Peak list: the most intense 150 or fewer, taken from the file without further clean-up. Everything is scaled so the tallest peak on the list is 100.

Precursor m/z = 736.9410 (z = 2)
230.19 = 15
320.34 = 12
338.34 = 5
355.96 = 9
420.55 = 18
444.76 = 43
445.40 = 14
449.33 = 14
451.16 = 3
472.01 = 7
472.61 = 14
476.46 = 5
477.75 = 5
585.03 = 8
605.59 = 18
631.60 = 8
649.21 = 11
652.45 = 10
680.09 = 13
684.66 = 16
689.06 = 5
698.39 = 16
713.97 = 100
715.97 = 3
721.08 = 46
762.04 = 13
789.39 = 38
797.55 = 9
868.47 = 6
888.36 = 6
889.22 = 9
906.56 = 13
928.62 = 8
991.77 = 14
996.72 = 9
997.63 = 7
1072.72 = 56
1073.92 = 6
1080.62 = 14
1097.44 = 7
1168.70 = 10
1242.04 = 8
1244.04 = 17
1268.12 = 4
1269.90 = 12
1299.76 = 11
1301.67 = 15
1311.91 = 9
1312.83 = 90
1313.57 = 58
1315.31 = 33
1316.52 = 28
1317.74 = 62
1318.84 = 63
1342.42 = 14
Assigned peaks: 472.61 = y4; 684.66 = y6; 797.55 = y7; 996.72 = y9; 605.59 = b3; 789.39 = b5; 1072.72 = b8; 449.33 = a2; 997.63 = y9 isotope
Proposed peptide: (tmtpro)-ATQALVLAPT(fo)R
Conf.: 0.85
Competing matches: none
Modified residues: a TMTpro tag on the N-terminus and formylation on T10; Molecular formula: C59[13C]7H114N16[15N]2O19; Calculated mass: 1471.8683 Da; Precursor mass error: -0.6 ppm; Matched intensity: 17%; Cleavages seen: 6 of 10; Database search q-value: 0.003; From protein: Eukaryotic initiation factor 4A-I (Eif4a1, P60843); Location: 100-110; Protein's organism: Mus musculus; Observed mass: 1471.867 Da

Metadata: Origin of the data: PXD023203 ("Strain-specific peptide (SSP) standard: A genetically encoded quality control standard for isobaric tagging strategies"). Species of origin: Mus musculus. Experimental condition: material: liver; mixed channels: liver from 8 mouse strains (129S1/SvImJ, A/J, C57BL/6J, CAST/EiJ, NOD/ShiLtJ, NZO/HlLtJ, PWK/PhJ, WSB/EiJ). The peptides come from proteins digested with trypsin. Instrument = Orbitrap Eclipse; fragmentation = CID. Low-resolution MS/MS; allow 0.5 m/z on fragment masses.